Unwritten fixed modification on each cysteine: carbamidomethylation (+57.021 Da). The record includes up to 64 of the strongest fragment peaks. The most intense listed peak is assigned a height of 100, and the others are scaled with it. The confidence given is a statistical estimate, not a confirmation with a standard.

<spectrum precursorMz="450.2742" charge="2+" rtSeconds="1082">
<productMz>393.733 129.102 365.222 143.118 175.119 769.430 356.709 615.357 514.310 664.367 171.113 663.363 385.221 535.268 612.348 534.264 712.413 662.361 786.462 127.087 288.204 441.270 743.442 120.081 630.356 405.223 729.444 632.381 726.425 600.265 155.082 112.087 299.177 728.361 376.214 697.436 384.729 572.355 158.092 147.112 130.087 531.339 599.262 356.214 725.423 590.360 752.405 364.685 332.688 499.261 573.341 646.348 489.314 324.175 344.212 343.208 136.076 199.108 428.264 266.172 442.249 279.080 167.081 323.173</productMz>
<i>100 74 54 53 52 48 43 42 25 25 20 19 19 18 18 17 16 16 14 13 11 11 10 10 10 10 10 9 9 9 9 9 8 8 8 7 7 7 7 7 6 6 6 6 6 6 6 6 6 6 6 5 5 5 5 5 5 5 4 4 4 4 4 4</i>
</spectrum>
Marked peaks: 175.119 y1+ +R, 288.204 y2+ +L, 531.339 y4+ +SR, 266.172 y4++, 632.381 y5+ +T, 729.444 y6+ +P, 365.222 y6++, 786.462 y7+ +G, 393.733 y7++, 171.113 b2+ +LG, 612.348 b6+, 158.092 y1-NH3+, 514.310 y4-NH3+, 615.357 y5-NH3+, 712.413 y6-NH3+, 356.214 y6-H2O++, 356.709 y6-NH3++, 769.430 y7-NH3+, 384.729 y7-H2O++, 385.221 y7-NH3++, 143.118 a2+, 441.270 prec-H2O++, 127.087 internal-GP-CO, 155.082 internal-GP, 199.108 internal-PT, 112.087 imm. R-NH3
First choice: LGPTSRLR - 99%
Observed mass: 898.534 Da
Order not fixed by the main ion series: S5-R6

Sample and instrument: Conditions of this sample: run type: standard. Fragmented using HCD. Sample: chemically synthesised peptides.